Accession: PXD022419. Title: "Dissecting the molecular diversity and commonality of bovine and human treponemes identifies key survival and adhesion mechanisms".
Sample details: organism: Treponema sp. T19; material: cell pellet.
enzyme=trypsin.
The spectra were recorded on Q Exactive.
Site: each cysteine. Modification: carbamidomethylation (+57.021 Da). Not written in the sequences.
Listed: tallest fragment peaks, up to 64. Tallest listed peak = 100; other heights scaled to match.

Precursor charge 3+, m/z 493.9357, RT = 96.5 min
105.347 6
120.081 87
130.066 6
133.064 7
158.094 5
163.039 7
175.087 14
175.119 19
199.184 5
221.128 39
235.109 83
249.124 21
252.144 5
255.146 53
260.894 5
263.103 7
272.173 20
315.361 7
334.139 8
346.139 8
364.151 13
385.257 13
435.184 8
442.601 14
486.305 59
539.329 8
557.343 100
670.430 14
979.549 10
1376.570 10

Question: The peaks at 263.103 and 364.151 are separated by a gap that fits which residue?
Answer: For a gap of 101.048, the match is threonine (T), with residue mass 101.048.

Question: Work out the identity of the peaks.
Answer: y1 +R = 175.119; y2 +P = 272.173; y3 +L = 385.257; y4 +T = 486.305; y5 +A = 557.343; y6 +I = 670.430; b2 +DF = 263.103; b3 +T = 364.151; y1-NH3 = 158.094; y2-NH3 = 255.146; y5-H2O = 539.329; b3-H2O = 346.139; a2 = 235.109; int. FT-CO = 221.128; int. FT = 249.124; int. FAD = 334.139; Imm-F = 120.081

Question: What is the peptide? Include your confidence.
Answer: DFTFADIIATLPR [99%]

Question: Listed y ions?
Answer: y1, y2, y3, y4, y5 and y6.